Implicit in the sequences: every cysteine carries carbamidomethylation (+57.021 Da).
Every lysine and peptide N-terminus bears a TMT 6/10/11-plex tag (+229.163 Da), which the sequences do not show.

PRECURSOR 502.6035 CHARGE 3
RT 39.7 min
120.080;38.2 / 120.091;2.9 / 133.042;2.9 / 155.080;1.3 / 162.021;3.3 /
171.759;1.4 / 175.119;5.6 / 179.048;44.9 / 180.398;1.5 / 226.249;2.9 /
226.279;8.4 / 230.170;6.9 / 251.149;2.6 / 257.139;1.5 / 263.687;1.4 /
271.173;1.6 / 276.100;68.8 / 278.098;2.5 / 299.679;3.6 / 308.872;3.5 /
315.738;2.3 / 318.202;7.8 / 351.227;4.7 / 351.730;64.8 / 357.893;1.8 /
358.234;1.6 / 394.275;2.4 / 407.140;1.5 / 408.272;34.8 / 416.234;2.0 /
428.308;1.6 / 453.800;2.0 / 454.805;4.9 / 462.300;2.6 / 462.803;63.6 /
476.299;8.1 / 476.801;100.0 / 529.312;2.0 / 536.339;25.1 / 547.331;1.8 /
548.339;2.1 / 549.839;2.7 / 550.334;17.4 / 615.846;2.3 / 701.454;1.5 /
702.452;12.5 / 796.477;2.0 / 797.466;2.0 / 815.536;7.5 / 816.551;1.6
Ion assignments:
m/z 120.080: imm F
m/z 133.042: imm C(cam)
m/z 179.048: y1
m/z 230.170: cleaved tag
m/z 251.149: internal-IH
m/z 276.100: y2
m/z 351.730: b2(2+)
m/z 407.140: y3
m/z 408.272: b3(2+)
m/z 476.801: b4(2+)
m/z 550.334: b5(2+)
m/z 702.452: b2
m/z 815.536: b3
Hits: {"KDIHFMPC": "firm, 98%"}
Chemical formula: C62[13C]8H110N14[15N]2O16S2
Precursor error: -3.3 ppm
Explained intensity: 68%
Cleavages seen: 6 of 7
Observed mass: 1504.789 Da
Termini: one end was not made by the enzyme
Residues the ladder does not order: K1-D2

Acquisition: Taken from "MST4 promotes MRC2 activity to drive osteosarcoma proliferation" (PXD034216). organism=Homo sapiens. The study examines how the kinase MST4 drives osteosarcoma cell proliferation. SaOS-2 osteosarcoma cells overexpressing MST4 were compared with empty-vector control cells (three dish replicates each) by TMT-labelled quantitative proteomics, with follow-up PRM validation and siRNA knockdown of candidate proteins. Sample conditions: strain: SaOS-2; material: osteosarcoma cells; tmt mix: MST4 overexpression and empty vector control, three replicates each. The proteins underwent trypsin digestion. The mass spectrometer used was Orbitrap Fusion, with HCD as the fragmentation method.